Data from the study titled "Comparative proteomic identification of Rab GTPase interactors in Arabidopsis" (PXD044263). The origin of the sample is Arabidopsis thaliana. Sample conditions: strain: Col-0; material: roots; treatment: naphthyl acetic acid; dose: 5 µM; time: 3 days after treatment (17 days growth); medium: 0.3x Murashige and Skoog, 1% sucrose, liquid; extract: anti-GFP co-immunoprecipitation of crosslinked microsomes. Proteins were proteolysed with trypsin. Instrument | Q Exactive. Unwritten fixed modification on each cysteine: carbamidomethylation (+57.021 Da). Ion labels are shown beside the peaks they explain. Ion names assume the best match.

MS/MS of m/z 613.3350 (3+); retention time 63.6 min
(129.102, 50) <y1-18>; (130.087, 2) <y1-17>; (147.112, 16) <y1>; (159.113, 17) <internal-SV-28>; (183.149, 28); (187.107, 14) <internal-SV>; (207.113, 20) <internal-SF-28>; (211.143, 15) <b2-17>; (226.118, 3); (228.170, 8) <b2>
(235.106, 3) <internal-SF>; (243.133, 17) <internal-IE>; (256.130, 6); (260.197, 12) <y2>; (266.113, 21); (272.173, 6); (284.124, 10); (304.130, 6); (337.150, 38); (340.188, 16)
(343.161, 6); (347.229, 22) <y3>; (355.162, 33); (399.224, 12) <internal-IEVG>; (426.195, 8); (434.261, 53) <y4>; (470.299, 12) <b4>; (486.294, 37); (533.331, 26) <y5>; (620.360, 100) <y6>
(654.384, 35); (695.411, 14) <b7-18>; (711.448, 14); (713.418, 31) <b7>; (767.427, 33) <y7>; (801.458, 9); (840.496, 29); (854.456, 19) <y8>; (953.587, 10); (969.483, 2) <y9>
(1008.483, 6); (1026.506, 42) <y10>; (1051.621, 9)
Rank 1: VKIEVGSVGDSFSVSSLK 0.99
Elemental formula: C81H136N20O28
Theoretical neutral mass: 1836.9833 Da
Intensity explained: 62%
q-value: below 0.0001
Order taken from the database: V1-K2, I3-E4, V5-S7